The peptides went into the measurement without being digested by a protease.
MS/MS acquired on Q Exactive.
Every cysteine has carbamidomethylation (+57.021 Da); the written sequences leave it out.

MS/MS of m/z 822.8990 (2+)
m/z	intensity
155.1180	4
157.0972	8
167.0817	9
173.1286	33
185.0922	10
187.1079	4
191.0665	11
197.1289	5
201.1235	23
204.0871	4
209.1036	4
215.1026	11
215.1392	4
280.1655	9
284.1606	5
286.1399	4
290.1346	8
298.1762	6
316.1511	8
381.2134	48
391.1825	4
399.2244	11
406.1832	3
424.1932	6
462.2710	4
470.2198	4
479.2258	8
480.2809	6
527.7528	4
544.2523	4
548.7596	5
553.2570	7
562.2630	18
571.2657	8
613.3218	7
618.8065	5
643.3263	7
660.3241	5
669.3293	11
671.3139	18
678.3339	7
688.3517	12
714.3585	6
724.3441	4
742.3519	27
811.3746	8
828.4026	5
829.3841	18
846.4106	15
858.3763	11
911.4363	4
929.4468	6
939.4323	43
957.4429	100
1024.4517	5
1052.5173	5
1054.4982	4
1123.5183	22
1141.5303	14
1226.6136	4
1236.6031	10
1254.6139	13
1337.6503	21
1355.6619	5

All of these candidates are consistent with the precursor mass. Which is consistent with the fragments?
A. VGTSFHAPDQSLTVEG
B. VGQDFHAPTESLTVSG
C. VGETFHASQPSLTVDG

Select C (VGETFHASQPSLTVDG).

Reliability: confident
Peak annotations: 157.0972 [b2]; 167.0817 [internal PS-18]; 173.1286 [internal SL-28]; 185.0922 [internal PS]; 187.1079 [internal VD-28]; 191.0665 [y2]; 197.1289 [internal LT-18]; 201.1235 [internal SL]; 209.1036 [internal HA]; 215.1026 [internal VD]; 215.1392 [internal LT]; 280.1655 [internal PSL-18]; 286.1399 [b3]; 290.1346 [y3]; 298.1762 [internal PSL]; 316.1511 [internal TVD]; 391.1825 [y4]; 399.2244 [internal PSLT]; 424.1932 [internal HASQ]; 470.2198 [b9-18^2]; 479.2258 [b9^2]; 527.7528 [b10^2]; 562.2630 [b11-18^2]; 571.2657 [b11^2]; 613.3218 [internal PSLTVD]; 618.8065 [b12-18^2]; 669.3293 [b13-18^2]; 671.3139 [b6]; 678.3339 [b13^2]; 688.3517 [y7]; 714.3585 [a7]; 724.3441 [b7-18]; 742.3519 [b7]; 811.3746 [b8-18]; 829.3841 [b8]; 929.4468 [a9]; 939.4323 [b9-18]; 957.4429 [b9]; 1054.4982 [b10]; 1123.5183 [b11-18]; 1141.5303 [b11]; 1226.6136 [a12]; 1236.6031 [b12-18]; 1254.6139 [b12]; 1337.6503 [b13-18]; 1355.6619 [b13]